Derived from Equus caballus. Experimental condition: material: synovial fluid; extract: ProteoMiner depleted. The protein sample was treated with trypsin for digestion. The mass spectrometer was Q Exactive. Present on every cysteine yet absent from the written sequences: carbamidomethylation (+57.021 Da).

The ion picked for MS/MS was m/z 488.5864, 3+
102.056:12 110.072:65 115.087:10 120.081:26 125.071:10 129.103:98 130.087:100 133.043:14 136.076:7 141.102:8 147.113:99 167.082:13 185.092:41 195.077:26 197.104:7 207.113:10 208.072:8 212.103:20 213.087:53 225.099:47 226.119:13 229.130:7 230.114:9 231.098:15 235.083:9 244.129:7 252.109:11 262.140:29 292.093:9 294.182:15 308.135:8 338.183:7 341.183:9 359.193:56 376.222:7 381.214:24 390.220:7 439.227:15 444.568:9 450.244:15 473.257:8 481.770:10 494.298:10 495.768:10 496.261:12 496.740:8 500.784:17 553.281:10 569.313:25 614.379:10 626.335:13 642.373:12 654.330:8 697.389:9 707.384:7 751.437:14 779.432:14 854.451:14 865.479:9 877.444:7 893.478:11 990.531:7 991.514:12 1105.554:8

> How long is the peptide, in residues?
Peptide length = 13 residues.

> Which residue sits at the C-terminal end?
The residue is lysine (K).

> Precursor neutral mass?
Subtract 1.00728 from the m/z and multiply the result by 3: 1462.737 Da.

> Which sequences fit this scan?
DPNHFRPAGLPDK, probability 99%

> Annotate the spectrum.
imm. H 110.072, imm. F 120.081, y1-H2O 129.103, y1-NH3 130.087, y1 147.113, a2 185.092, b2-H2O 195.077, int(PN) 212.103, b2 213.087, int(PAG) 226.119, y2-H2O 244.129, int(NH) 252.109, y2 262.140, y3-H2O 341.183, y3 359.193, y12^3+ 450.244, b9^2+ 496.740, y9^2+ 500.784, b10^2+ 553.281, y10^2+ 569.313, y11^2+ 626.335, y7 697.389, b10 1105.554
Probable co-eluting peptide: ISHTQEDCLSFK (3+, m/z 488.90): y2 294.182, b3 338.183, y3 381.214, b4 439.227, y4 494.298, y5 654.330